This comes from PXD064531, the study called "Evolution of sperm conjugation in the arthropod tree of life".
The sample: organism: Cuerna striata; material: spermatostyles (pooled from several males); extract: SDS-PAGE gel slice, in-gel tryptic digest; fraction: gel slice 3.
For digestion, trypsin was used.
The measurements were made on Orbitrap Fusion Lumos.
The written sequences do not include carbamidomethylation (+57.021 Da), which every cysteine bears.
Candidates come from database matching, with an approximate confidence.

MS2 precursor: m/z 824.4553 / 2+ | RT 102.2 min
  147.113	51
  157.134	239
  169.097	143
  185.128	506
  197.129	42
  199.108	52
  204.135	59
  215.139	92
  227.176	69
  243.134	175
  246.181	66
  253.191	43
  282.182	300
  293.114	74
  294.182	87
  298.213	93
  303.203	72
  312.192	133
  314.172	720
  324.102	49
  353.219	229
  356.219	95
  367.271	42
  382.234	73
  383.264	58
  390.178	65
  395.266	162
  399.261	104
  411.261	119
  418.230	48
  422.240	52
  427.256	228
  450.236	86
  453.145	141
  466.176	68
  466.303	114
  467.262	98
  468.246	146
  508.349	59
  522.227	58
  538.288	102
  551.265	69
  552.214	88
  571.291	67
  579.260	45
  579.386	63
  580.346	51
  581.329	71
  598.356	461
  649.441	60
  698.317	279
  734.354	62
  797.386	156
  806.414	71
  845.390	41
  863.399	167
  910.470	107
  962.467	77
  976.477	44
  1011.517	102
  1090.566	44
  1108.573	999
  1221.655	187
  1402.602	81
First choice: ALEILPTLVCYEVK
Reliability: 99%
Molecular formula: C76H126N16O22S
Monoisotopic mass: 1646.8953 Da
Cleavages seen: 11 of 13
Protein: T-complex protein 1 subunit theta (g.20738, A0A1B6FCW8)
Position in protein: 139-152
Residues the ladder does not order: A1-L2, Y11-E12
Assigned peaks:
147.113 → y1
157.134 → a2
185.128 → b2
197.129 → int TL-H2O
199.108 → int PT
215.139 → int TL
227.176 → int IL
243.134 → int LE
246.181 → y2
293.114 → int YE
294.182 → int LPT-H2O
312.192 → int LPT
314.172 → b3
324.102 → int CY
356.219 → int LEI
399.261 → a4
411.261 → int PTLV
427.256 → b4
453.145 → int CYE
538.288 → y4
552.214 → int VCYE
571.291 → int PTLVC
698.317 → y5
734.354 → int PTLVCY
797.386 → y6
910.470 → y7
1011.517 → y8
1090.566 → y9-H2O
1108.573 → y9
1221.655 → y10